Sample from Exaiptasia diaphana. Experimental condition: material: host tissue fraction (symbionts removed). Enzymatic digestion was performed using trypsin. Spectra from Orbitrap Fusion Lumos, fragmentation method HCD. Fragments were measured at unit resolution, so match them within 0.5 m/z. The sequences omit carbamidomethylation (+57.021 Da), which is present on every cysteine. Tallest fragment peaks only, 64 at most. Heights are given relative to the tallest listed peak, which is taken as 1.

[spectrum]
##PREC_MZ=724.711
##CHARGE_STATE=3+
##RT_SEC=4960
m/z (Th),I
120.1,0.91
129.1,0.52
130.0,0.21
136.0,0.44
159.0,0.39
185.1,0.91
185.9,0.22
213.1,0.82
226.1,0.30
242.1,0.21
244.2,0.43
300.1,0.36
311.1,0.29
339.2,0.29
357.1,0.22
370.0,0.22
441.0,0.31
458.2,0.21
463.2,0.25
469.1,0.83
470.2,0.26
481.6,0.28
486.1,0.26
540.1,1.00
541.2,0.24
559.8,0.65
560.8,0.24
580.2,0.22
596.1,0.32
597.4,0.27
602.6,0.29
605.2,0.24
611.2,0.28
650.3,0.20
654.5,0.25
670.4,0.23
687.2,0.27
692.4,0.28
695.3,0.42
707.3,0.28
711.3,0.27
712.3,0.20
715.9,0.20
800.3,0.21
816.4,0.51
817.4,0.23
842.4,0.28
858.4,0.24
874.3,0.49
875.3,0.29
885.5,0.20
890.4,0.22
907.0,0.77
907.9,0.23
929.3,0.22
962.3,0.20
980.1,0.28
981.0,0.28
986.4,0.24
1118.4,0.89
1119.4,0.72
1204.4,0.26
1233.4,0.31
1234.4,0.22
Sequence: IVFPAGILQDPFYDQSHPK (99%)
PTMs: none; Formula: C103H150N24O28; Calculated monoisotopic mass: 2171.1051 Da; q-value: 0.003; Residues the ladder does not order: A5-Q9, P11-F12, Q15-H17, P18-K19
What each peak is: 120.1 is immonium F; 185.1 is a2; 1118.4 is y9; 213.1 is b2; 907.0 is y16^2; 1119.4 is y9 iso1; 559.8 is y9^2; 129.1 is y1-18; 874.3 is y7; 136.0 is immonium Y; 244.2 is y2; 596.1 is y5; 1233.4 is y10; 226.1 is y2-18; 875.3 is y7 iso1; 981.0 is y17^2; 687.2 is y18^3; 711.3 is y6; 605.2 is y16^3; 858.4 is y15^2; 1234.4 is y10 iso1; 650.3 is b12^2